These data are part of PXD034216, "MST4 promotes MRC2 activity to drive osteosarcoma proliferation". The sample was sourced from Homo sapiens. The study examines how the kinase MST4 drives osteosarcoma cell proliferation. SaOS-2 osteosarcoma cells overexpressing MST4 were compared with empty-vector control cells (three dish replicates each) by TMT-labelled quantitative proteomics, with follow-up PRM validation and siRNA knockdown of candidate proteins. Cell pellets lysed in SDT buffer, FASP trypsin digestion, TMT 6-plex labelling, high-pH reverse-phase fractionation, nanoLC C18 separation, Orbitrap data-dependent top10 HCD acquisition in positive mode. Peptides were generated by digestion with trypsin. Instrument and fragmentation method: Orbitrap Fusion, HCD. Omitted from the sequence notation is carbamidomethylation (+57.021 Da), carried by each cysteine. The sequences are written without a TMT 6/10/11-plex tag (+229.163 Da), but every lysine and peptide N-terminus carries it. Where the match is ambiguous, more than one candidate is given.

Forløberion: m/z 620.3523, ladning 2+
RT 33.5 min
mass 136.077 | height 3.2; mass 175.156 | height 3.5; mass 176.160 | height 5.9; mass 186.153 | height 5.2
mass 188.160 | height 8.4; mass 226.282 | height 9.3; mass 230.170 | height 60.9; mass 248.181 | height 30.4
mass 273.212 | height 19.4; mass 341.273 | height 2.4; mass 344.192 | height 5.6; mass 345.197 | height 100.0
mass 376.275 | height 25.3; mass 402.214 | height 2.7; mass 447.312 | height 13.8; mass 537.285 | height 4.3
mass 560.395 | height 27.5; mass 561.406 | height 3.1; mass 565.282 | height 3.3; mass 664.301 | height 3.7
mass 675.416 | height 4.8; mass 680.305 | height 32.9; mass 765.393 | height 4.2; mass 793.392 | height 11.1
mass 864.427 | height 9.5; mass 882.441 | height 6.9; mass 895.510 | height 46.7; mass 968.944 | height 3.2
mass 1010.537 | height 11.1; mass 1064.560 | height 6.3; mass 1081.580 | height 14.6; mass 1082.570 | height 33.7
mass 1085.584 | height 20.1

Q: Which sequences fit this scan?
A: N(+0.98)GYDLAK - 0.99

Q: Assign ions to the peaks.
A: {"376.275": "y1+", "447.312": "y2+", "560.395": "y3+", "675.416": "y4+", "895.510": "y6+", "345.197": "b1+", "402.214": "b2+", "565.282": "b3+", "680.305": "b4+", "793.392": "b5+", "864.427": "b6+", "537.285": "a3+", "765.393": "a5+", "136.077": "immonium Y", "230.170": "cleaved tag"}

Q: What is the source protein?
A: Metastasis-associated protein MTA2 (MTA2, O94776), residues 241 to 247.

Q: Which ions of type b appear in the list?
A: b1, b2, b3, b4, b5 and b6.

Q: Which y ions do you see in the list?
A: y1, y2, y3, y4 and y6.

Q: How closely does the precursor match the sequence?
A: Since the calculated m/z is 620.3529, the error works out to -1.0 ppm.